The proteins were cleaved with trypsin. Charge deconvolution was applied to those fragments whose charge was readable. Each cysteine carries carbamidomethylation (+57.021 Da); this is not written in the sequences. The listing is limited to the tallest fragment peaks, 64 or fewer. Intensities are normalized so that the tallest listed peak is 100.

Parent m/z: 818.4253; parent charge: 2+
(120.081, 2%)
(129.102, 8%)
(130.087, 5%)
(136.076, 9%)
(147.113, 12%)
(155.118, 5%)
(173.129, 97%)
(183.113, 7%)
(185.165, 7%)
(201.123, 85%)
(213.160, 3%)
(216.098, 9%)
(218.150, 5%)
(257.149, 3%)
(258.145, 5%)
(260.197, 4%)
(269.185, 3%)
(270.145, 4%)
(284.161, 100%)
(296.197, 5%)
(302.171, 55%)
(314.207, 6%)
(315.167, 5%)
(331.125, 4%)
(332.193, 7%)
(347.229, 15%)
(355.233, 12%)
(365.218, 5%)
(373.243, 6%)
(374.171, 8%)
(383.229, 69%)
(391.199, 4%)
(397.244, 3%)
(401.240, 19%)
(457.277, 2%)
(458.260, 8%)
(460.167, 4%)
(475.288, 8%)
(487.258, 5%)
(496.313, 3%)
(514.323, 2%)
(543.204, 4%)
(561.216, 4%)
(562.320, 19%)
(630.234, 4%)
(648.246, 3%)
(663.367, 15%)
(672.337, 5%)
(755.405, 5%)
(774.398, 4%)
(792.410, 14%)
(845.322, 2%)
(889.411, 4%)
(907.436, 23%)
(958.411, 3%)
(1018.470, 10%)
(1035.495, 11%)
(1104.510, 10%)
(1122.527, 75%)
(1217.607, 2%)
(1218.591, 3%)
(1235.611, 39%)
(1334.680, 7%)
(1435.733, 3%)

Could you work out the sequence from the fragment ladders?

The uncharged mass of the precursor at m/z 818.4253 (2+) is 1634.836 Da.

Reading the y ions from the C-terminus, with water plus a proton (19.018) as the start:
y1 147.113: +128.095 = K
y2 260.197: +113.084 = L/I
y3 347.229: +87.032 = S
y4 475.288: +128.059 = Q
y5 562.320: +87.032 = S
y6 663.367: +101.047 = T
y7 792.410: +129.043 = E
y8 907.436: +115.026 = D
y9 1035.495: +128.059 = Q
y10 1122.527: +87.032 = S
y11 1235.611: +113.084 = L/I
y12 1334.680: +99.069 = V
y13 1435.733: +101.053 = T
Beyond the last y ion, up to the whole peptide (MH+): 200.11 = a gap, perhaps L/I + S, or T + V

Reading the b ions from the N-terminus, with a proton (1.007) as the start:
b2 201.123: +200.116 = a gap, perhaps L/I + S, or T + V
b3 302.171: +101.048 = T
b4 401.240: +99.069 = V
b5 514.323: +113.083 = L/I

What the steps support is {200.116}TVLSQDETSQSLK; they leave the rest open. L stands for leucine or isoleucine, which have the same mass.

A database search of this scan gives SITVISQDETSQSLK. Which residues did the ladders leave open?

Gap 200.116 -> SI (200.116)
Peptide mass: 1634.836 Da (calculated).

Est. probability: 0.99
Annotation: y1-H2O = 129.102, y1-NH3 = 130.087, y1 = 147.113, a2 = 173.129, b2-H2O = 183.113, int. VI-CO = 185.165, b2 = 201.123, int. VI = 213.160, int. SQ = 216.098, y2 = 260.197, b3-H2O = 284.161, int. ITV-H2O = 296.197, b3 = 302.171, int. ITV = 314.207, int. SQD = 331.125, y3 = 347.229, a4 = 373.243, b4-H2O = 383.229, b4 = 401.240, y4-H2O = 457.277, y4-NH3 = 458.260, int. SQDE = 460.167, y4 = 475.288, b5-H2O = 496.313, b5 = 514.323, y5 = 562.320, y6 = 663.367, y7-H2O = 774.398, y7 = 792.410, y8 = 907.436, y9-NH3 = 1018.470, y9 = 1035.495, y10-H2O = 1104.510, y10 = 1122.527, y11-H2O = 1217.607, y11-NH3 = 1218.591, y11 = 1235.611, y12 = 1334.680, y13 = 1435.733